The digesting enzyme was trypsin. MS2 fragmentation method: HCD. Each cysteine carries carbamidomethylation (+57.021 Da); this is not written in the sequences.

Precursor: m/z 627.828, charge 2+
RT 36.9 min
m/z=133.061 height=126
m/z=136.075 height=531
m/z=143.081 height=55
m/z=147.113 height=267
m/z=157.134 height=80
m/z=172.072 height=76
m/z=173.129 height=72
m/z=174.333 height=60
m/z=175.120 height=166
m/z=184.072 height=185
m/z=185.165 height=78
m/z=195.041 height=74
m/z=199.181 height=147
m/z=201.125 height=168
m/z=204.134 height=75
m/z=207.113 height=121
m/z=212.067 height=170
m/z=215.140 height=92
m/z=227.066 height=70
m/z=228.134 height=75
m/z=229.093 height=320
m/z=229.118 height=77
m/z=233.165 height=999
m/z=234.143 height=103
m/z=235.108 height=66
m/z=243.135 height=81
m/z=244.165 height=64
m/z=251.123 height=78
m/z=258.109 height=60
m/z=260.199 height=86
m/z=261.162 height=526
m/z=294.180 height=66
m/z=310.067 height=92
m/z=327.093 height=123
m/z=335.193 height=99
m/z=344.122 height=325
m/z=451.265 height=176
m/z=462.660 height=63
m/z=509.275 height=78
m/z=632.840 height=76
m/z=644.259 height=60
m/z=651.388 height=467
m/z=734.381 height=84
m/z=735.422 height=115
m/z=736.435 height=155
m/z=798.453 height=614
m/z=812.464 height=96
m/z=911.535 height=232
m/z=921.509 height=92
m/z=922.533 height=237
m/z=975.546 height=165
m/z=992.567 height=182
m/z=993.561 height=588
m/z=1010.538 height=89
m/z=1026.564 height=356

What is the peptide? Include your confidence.
NNDLFSIYLR (prob. 99%)

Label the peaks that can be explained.
imm(Y) = 136.075, y1 = 175.120, b2-NH3 = 212.067, b2 = 229.093, b3-NH3 = 327.093, b3 = 344.122, y3 = 451.265, y5 = 651.388, y6 = 798.453, y7 = 911.535, y8 = 1026.564

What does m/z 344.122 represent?
What appears at m/z 344.122 is b3, namely the first 3 residues (NND), charge 1+.